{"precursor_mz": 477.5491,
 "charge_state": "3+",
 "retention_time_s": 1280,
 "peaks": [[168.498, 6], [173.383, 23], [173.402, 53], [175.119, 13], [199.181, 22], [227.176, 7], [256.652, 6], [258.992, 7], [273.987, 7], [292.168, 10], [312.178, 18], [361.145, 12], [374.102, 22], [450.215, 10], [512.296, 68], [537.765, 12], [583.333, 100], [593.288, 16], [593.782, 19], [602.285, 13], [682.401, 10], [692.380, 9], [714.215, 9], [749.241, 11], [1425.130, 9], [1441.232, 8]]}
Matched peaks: 175.119 is y(1)+, 312.178 is y(2)+, 512.296 is y(4)+, 256.652 is y(4)++, 583.333 is y(5)+, 292.168 is y(5)++, 682.401 is y(6)+, 593.782 is y(10)++, 749.241 is b(6)+, 374.102 is b(3)-H2O+
Best hit: EDM[Oxidation]ENNVASLHR
Certainty: 99%
Theoretical neutral mass: 1429.6256 Da
Error: -0.1 ppm
Matched intensity: 55%
Protein: ATP-dependent Clp protease adapter protein ClpS (clpS, A0A0D8FTN3)

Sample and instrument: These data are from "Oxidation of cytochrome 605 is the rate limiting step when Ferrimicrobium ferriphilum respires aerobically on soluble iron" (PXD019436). organism=Ferrimicrobium acidiphilum DSM 19497. Cells lysed in 1% SDS with sonication, reduced with TCEP, alkylated with iodoacetamide, chloroform-methanol precipitated, trypsin digested, SepPak cleaned, basic reverse phase fractionated into 12 fractions; nano C18 LC on Orbitrap Fusion, DDA HCD. The sample: run type: fraction series; strain: DSM 19497; material: cells; fraction: basic reverse phase fraction 04. Digest: trypsin. Acquisition details: instrument Orbitrap Fusion, fragmentation HCD.